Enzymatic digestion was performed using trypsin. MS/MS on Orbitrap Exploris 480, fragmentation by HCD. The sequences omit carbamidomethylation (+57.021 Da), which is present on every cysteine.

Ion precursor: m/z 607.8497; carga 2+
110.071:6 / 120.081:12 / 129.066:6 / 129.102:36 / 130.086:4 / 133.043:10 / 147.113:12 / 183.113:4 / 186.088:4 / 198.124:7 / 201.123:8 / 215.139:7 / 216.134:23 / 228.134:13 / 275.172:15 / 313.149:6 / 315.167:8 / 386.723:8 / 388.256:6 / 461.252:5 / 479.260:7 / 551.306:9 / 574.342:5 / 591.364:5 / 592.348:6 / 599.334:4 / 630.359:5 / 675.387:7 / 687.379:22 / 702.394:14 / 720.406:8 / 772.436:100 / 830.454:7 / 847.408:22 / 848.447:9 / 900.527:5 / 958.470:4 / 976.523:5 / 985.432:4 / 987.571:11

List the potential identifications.
LNSKPPNIGFK (confidence 99%)

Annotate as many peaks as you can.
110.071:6 ? / 120.081:12 F immonium / 129.066:6 ? / 129.102:36 y1-H2O / 130.086:4 y1-NH3 / 133.043:10 ? / 147.113:12 y1 / 183.113:4 ? / 186.088:4 ? / 198.124:7 int. SK-H2O / 201.123:8 ? / 215.139:7 ? / 216.134:23 int. SK / 228.134:13 b2 / 275.172:15 ? / 313.149:6 ? / 315.167:8 b3 / 386.723:8 y7²⁺ / 388.256:6 ? / 461.252:5 ? / 479.260:7 ? / 551.306:9 y10²⁺ / 574.342:5 ? / 591.364:5 ? / 592.348:6 ? / 599.334:4 precursor-NH3²⁺ / 630.359:5 ? / 675.387:7 y6 / 687.379:22 ? / 702.394:14 ? / 720.406:8 ? / 772.436:100 y7 / 830.454:7 ? / 847.408:22 ? / 848.447:9 ? / 900.527:5 y8 / 958.470:4 ? / 976.523:5 ? / 985.432:4 ? / 987.571:11 y9
Apparently also in the isolation window: EIVHIQAGQCGNQIGAK (3+, m/z 608.31): 275.172 [y3] | 388.256 [y4] | 479.260 [b4] | 592.348 [b5] | 630.359 [y6] | 687.379 [y7] | 720.406 [b6] | 847.408 [y8] | 976.523 [b9]